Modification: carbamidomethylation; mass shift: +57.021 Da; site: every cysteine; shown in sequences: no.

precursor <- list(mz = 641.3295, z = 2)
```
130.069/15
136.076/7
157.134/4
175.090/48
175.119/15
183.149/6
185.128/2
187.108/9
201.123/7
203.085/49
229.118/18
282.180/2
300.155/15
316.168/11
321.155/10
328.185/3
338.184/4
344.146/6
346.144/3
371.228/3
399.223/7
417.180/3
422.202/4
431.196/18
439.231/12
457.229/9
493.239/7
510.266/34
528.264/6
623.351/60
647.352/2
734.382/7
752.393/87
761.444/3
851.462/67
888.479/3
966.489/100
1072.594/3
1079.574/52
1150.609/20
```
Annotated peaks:
mz,ion
136.076,immonium Y
157.134,internal AL-CO
175.090,a2
175.119,y1
185.128,internal AL
201.123,internal LD-CO
203.085,b2
229.118,internal LD
300.155,internal ALD
316.168,b3
321.155,y2-NH3
328.185,internal LDV
338.184,y2
344.146,internal DVE
399.223,internal ALDV
422.202,y3-NH3
431.196,b4
439.231,y3
457.229,internal LDVE
493.239,y4-NH3
510.266,y4
623.351,y5
734.382,y6-H2O
752.393,y6
851.462,y7
966.489,y8
1079.574,y9
1150.609,y10
First choice: MALDVEIATYR (very strong)
Molecular formula: C56H92N14O18S
Error: +0.8 ppm
Explained intensity: 92%
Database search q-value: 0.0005
Organism: Mus musculus
Measured neutral mass: 1280.644 Da

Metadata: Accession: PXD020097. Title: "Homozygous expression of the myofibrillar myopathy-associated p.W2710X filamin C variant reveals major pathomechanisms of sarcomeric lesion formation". Taxon: Mus musculus. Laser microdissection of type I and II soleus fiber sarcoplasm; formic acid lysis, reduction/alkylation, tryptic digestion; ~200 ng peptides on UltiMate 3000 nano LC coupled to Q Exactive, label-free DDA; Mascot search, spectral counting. The sample: material: soleus muscle fiber sarcoplasm, laser-microdissected; extract: tryptic digest. Digestion: trypsin. Measurements were performed with Q Exactive as the instrument.